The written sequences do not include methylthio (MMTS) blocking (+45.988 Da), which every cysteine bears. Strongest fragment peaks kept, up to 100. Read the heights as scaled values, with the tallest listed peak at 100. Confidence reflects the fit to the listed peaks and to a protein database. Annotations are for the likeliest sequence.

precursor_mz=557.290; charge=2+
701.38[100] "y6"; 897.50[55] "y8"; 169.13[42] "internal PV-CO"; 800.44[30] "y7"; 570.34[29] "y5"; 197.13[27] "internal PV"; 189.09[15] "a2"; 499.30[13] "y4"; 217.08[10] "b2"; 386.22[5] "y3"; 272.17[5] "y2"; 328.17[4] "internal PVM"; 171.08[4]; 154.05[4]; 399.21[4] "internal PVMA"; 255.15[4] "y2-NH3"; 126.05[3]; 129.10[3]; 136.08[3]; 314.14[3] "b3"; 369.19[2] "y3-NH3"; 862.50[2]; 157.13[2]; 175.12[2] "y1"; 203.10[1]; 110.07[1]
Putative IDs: {"SEPVMAINPR": "confident"}
Elemental formula: C47H80N14O15S | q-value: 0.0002

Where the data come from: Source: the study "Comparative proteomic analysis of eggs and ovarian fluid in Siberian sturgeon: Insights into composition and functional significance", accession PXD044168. The biological material was derived from Acipenser baerii. Proteolytic enzyme: trypsin. The mass spectrometer used for acquisition was Orbitrap Exploris 480.